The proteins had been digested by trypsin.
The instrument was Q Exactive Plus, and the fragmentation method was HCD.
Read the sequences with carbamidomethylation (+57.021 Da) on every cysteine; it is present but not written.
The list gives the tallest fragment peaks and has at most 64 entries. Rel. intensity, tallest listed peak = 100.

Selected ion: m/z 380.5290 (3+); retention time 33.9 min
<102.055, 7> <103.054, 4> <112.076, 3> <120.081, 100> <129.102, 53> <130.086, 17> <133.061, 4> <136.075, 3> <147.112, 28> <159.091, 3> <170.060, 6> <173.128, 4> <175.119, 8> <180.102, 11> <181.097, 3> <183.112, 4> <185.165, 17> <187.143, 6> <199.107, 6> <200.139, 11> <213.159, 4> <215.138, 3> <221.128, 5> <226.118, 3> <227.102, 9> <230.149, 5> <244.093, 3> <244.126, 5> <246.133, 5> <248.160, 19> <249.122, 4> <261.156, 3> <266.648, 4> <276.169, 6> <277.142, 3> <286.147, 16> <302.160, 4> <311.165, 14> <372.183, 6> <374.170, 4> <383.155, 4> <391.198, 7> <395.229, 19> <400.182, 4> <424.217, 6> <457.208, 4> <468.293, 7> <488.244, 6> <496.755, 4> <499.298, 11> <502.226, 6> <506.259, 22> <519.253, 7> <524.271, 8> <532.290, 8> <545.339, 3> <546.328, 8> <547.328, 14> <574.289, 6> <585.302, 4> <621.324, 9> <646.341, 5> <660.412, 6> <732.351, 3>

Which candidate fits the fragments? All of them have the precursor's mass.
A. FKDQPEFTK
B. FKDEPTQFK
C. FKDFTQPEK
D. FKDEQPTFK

Chosen: A (FKDQPEFTK). Match counts for b and y ions: 10 for A, 4 for B, 4 for C and 5 for D.

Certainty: 0.99
Ions assigned:
- y1, 147.112
- y2, 248.160
- y3, 395.229
- y4, 524.271
- y5, 621.324
- y5^2+, 311.165
- y8^2+, 496.755
- b2, 276.169
- b3, 391.198
- b4, 519.253
- y1-H2O, 129.102
- y1-NH3, 130.086
- y2-H2O, 230.149
- y4-H2O, 506.259
- y5-H2O^2+, 302.160
- y6-NH3, 732.351
- y8-NH3^2+, 488.244
- b3-NH3, 374.170
- b4-NH3, 502.226
- int PE-CO, 199.107
- int FT-CO, 221.128
- int QP, 226.118
- int PE, 227.102
- int DQ, 244.093
- int FT, 249.122
- imm. E, 102.055
- imm. F, 120.081